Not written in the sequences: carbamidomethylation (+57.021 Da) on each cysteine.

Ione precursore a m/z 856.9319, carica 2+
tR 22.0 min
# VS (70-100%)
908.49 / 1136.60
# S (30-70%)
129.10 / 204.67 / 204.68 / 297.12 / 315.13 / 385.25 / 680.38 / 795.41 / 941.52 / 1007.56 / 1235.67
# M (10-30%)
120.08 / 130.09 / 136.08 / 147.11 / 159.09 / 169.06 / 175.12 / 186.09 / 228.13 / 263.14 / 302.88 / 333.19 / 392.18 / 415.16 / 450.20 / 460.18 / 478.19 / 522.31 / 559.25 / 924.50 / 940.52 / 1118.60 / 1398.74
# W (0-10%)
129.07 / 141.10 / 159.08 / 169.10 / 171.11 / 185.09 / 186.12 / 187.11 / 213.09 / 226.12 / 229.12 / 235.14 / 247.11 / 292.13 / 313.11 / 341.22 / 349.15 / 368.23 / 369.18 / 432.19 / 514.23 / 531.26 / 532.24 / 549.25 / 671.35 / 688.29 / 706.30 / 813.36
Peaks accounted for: 175.12: y1, 385.25: y3, 522.31: y4, 680.38: y6, 795.41: y7, 908.49: y8, 1007.56: y9, 1136.60: y10, 1235.67: y11, 1398.74: y12, 315.13: b3, 478.19: b4, 706.30: b6, 368.23: y3-NH3, 1118.60: y10-H2O, 169.06: b2-H2O, 297.12: b3-H2O, 460.18: b4-H2O, 559.25: b5-H2O, 688.29: b6-H2O, 159.08: a2, 450.20: a4, 186.09: internal GQ, 229.12: internal VE, 235.14: internal YV-CO, 263.14: internal YV, 292.13: internal QY, 349.15: internal GQY, 392.18: internal YVE, 136.08: imm. Y
ID: EGQYVEVLDSAHPLR - very strong, 99%
PTMs: none
Mass error: -2.2 ppm
Matched intensity: 64%
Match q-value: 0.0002
Protein: Obscurin (Obscn, A2AAJ9)
Protein's organism: Mus musculus
Order taken from the database: E1-Q3, S10-A11, P13-L14

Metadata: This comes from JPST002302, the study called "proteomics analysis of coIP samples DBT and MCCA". Taxonomy: Mus musculus. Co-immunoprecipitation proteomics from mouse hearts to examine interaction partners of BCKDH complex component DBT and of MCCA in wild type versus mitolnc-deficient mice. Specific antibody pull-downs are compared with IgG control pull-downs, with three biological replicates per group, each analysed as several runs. The sample: genotype: wild type; treatment: anti-MCCA antibody pull-down. Protein cleavage by trypsin. Precursors were fragmented using HCD; instrument: Q Exactive.